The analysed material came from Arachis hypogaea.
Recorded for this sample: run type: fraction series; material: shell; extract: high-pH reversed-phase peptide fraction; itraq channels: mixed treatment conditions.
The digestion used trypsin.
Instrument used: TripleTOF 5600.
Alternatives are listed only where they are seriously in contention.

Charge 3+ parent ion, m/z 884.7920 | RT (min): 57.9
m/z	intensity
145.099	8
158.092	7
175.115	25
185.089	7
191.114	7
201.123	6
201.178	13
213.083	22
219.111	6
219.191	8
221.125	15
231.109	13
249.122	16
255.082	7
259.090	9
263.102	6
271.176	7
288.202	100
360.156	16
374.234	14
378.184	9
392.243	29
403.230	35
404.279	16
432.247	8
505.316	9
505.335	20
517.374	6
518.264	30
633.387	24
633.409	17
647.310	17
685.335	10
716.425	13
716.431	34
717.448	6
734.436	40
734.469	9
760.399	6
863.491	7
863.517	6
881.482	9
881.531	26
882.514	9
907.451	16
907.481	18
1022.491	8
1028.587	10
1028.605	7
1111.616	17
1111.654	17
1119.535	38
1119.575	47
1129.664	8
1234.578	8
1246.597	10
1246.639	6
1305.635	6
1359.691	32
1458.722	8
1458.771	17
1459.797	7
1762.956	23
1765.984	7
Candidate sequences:
1. [+304.2054]-SIQTFFTFAADPDFLEN[+0.9840]DIR (99%)
Modified residues: an iTRAQ 8-plex tag on the N-terminus and deamidation on N17 | Chemical formula: C115[13C]7H178N27[15N]O38 | Calculated mass: 2651.3062 Da | Matched intensity: 45% | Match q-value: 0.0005 | Measured neutral mass: 2651.354 Da
Interpreted peaks:
- y1-NH3, 158.092
- internal FA, 219.111
- internal DF, 263.102
- y2-NH3, 271.176
- y2, 288.202
- internal PDF, 360.156
- b1, 392.243
- y3, 403.230
- b2, 505.335
- y4, 518.264
- b3, 633.387
- y5, 647.310
- b4-H2O, 716.425
- b4, 734.436
- b5-H2O, 863.491
- y7, 907.451
- y8, 1022.491
- b6, 1028.587
- b7-H2O, 1111.616
- y9, 1119.535
- y10, 1234.578